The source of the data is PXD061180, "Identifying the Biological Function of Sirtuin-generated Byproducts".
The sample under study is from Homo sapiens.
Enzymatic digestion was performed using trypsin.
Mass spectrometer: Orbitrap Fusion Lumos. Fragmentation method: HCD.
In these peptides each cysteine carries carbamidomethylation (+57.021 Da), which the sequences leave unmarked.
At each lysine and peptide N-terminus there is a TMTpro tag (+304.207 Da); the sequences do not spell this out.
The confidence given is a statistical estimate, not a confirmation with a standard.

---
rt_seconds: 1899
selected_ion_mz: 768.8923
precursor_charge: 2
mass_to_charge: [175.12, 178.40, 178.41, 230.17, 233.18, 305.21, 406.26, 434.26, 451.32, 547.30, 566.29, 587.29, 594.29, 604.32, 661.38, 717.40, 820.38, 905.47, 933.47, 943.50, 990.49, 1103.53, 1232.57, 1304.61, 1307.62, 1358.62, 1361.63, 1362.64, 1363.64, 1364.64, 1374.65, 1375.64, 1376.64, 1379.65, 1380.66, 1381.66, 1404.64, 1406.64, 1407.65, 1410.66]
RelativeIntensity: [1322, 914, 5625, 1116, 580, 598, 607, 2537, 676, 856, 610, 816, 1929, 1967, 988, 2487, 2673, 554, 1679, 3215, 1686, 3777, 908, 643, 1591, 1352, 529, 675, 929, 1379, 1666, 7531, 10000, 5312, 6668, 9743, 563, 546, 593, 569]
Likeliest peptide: ECPEIGPFAGR - 0.99
PTMs: only the fixed ones | Calculated monoisotopic mass: 1535.7727 Da | Precursor error: -1.7 ppm | Matched intensity: 31% | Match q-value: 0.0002 | From protein: Biorientation of chromosomes in cell division protein 1-like 1 (BOD1L1, Q8NFC6) | Position in protein: 2437-2447 | Species: Homo sapiens
Fragment ions: 175.12 (y1), 305.21 (whole tag), 406.26 (a1), 434.26 (b1), 547.30 (y5), 566.29 (a2), 587.29 (y6-17), 594.29 (b2), 604.32 (y6), 717.40 (y7), 820.38 (b4), 905.47 (a5), 933.47 (b5), 943.50 (y9), 990.49 (b6), 1103.53 (y10)